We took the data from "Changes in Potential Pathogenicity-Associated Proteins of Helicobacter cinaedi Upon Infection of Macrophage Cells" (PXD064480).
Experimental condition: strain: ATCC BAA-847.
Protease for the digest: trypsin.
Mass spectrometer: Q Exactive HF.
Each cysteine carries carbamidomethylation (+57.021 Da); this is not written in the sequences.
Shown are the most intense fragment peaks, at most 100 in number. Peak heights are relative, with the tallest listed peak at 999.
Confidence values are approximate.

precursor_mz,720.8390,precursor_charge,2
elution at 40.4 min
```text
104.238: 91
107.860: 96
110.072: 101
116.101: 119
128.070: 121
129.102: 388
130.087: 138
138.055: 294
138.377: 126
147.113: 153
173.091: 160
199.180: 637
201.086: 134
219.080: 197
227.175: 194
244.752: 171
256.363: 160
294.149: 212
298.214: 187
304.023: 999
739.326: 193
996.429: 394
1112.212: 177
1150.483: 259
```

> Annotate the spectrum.
a2 at 199.18; y9 at 996.43; y1-18 at 129.10; y2 at 294.15; b2 at 227.18; y7 at 739.33; b3 at 298.21; y1 at 147.11; y1-17 at 130.09

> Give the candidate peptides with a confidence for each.
ILAM(ox)EQSSDGVM(ox)K (confidence 99%)

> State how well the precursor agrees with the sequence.
Theoretical m/z = 720.8391, thus error = -0.1 ppm.

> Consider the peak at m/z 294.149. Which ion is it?
mz=294.149; ion=y2; description=the last 2 residues (MK), charge 1+

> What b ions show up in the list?
b2 and b3.